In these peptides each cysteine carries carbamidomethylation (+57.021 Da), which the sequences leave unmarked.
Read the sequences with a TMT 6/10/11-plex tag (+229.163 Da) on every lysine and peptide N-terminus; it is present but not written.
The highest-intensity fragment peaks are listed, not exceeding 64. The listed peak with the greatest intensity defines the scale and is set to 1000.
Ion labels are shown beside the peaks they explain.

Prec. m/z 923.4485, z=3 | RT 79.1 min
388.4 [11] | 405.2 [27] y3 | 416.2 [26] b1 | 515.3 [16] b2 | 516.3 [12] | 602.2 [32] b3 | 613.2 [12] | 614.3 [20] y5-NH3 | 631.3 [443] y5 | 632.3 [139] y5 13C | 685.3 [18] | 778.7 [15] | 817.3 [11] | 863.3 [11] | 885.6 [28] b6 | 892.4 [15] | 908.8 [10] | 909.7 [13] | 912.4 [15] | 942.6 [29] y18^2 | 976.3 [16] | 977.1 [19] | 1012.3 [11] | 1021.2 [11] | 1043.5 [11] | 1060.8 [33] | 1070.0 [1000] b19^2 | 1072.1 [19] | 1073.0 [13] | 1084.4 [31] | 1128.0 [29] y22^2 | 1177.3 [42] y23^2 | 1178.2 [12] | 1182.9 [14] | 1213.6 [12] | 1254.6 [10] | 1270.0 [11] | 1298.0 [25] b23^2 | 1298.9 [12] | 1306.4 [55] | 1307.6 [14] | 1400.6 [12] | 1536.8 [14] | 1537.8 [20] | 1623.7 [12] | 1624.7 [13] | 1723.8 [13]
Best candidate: WVSPGEAAGERPSTAPEADPETER - very strong, 99%
PTMs: only the fixed ones; Chemical formula: C115[13C]4H183N32[15N]O43; Calculated monoisotopic mass: 2767.3252 Da; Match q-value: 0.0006; Organism: Paratrimastix pyriformis; Observed mass: 2767.324 Da; Residues whose order the peaks leave open: P4-E6, A7-D19, P20-E21, T22-E23

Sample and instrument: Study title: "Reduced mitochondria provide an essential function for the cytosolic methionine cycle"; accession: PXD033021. The sample material stems from Paratrimastix pyriformis. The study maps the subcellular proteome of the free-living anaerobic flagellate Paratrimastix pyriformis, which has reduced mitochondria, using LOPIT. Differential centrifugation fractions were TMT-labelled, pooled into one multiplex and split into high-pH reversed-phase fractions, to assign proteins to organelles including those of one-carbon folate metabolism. Digestion enzyme: trypsin. Spectra were recorded on Orbitrap Fusion using CID fragmentation. Fragment m/z values are accurate only to about 0.5.